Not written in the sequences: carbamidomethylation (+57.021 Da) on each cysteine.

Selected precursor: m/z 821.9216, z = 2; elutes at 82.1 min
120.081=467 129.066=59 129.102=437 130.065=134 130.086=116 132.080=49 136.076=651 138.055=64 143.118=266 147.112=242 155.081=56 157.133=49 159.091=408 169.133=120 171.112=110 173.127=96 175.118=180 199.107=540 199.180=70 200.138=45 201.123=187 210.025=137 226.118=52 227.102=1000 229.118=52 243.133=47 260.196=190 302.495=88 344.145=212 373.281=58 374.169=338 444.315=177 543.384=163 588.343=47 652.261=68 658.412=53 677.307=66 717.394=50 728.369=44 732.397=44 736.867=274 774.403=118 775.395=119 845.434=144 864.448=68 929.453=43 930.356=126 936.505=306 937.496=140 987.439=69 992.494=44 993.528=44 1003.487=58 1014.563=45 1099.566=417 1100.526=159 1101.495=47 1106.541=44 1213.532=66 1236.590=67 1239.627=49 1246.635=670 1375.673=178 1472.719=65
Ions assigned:
| m/z | ion |
|---|---|
| 120.08 | F immonium |
| 129.10 | y1-H2O |
| 130.09 | y1-NH3 |
| 136.08 | Y immonium |
| 143.12 | a2 |
| 147.11 | y1 |
| 171.11 | b2 |
| 199.11 | internal PE-CO |
| 227.10 | internal PE |
| 260.20 | y2 |
| 373.28 | y3 |
| 374.17 | internal PEF |
| 444.32 | y4 |
| 543.38 | y5 |
| 652.26 | internal PEFYD |
| 658.41 | y6 |
| 736.87 | y12^2 |
| 936.51 | y8 |
| 1099.57 | y9 |
| 1246.64 | y10 |
| 1375.67 | y11 |
| 1472.72 | y12 |
First choice: GIPEFYDYDVALIK
Estimated confidence: confident, 99%
Mods: none; Bond coverage: 11 of 13; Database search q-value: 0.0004; Specificity: one end was not made by the enzyme; Order not shown by the fragments: G1-I2, D7-Y8

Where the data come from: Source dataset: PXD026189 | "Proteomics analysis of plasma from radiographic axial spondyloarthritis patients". Derived from Homo sapiens. The sample: material: depleted plasma; treatment: adalimumab; clinical group: axial spondyloarthritis, responder. Peptides were generated by digestion with trypsin. Spectrometer: Q Exactive HF.